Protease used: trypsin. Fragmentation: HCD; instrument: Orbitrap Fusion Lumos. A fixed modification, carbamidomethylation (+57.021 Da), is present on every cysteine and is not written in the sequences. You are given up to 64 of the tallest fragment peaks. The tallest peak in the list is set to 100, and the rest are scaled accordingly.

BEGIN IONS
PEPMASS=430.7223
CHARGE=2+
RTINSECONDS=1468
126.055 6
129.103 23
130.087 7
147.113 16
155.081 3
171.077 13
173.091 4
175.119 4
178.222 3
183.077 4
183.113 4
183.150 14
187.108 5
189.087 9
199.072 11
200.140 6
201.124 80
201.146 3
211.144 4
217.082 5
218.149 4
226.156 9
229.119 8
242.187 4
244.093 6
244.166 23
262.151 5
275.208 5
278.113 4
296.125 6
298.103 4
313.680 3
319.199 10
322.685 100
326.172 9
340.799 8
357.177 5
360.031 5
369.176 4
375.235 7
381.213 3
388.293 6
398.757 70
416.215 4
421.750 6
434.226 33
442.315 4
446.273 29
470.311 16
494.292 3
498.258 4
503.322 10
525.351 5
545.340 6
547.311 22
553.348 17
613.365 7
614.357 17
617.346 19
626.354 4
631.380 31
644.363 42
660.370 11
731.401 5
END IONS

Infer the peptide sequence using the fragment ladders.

Precursor m/z 430.7223 at 2+ works out to 859.430 Da neutral mass.

y ladder as read from the C-terminus, with water plus a proton (19.018) as the base:
y1 147.113: +128.095 = K
y2 218.149: +71.036 = A
y3 319.199: +101.050 = T
y4 434.226: +115.027 = D
y5 547.311: +113.085 = L/I
y6 644.363: +97.052 = P
y7 731.401: +87.038 = S
Whole peptide (MH+) minus the last y ion: 129.04 = E

The match is ESPIDTAK (calculated mass 859.429 Da). The masses do not tell L from I, so that choice is not read from the ladders.

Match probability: 0.99
Matched peaks:
  322.69 y6++
  201.12 y2-NH3
  644.36 y6
  434.23 y4
  129.10 y1-H2O
  547.31 y5
  147.11 y1
  183.15 internal PI-CO
  199.07 b2-H2O
  319.20 y3
  326.17 internal PID
  189.09 a2
  229.12 internal ID
  130.09 y1-NH3
  296.13 b3-H2O
  200.14 y2-H2O
  217.08 b2
  731.40 y7
  211.14 internal PI
  498.26 internal PIDTA
  218.15 y2
  173.09 internal TA
  626.35 y6-H2O
  416.22 y4-H2O
  155.08 internal TA-H2O
  313.68 y6-H2O++